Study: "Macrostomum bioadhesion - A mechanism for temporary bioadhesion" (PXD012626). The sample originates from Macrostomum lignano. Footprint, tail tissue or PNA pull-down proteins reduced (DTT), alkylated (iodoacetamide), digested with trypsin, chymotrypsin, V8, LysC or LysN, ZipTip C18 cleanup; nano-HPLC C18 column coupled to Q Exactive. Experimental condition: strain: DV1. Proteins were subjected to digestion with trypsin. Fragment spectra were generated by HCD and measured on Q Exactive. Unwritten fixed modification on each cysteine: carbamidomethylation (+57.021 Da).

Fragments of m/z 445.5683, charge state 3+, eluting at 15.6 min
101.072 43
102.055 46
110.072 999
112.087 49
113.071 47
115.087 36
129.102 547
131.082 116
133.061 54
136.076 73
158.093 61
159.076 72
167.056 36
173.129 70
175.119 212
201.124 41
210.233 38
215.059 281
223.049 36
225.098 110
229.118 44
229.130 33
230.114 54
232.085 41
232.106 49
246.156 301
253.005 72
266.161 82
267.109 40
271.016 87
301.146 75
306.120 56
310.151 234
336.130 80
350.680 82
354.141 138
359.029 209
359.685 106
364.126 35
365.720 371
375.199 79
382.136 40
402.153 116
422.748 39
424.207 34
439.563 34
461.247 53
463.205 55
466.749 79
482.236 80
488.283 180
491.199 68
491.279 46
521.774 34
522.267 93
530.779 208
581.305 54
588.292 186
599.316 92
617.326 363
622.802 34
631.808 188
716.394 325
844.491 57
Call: HSEHKVEIEAR
Confidence: 90%
Calculated mass: 1333.6739 Da
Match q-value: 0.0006
Neutral mass: 1333.683 Da
Fragment matches: 110.072 = imm H, 617.326 = y5, 716.394 = y6, 246.156 = y2, 310.151 = b5(2+), 175.119 = y1, 488.283 = y4, 354.141 = b3, 225.098 = b2, 359.685 = b6(2+), 599.316 = y10(2+), 266.161 = internal-HK, 350.680 = b6-H2O(2+), 482.236 = internal-SEHK, 336.130 = b3-H2O, 375.199 = y3, 301.146 = b5-H2O(2+), 491.199 = b4, 158.093 = y1-NH3, 844.491 = y7, 463.205 = a4, 112.087 = imm R-NH3, 102.055 = imm E, 491.279 = y8(2+), 229.118 = internal-VE, 201.124 = internal-VE-CO, 267.109 = internal-EH, 422.748 = y7(2+), 424.207 = b7(2+), 439.563 = precursor-H2O(3+), 229.130 = y2-NH3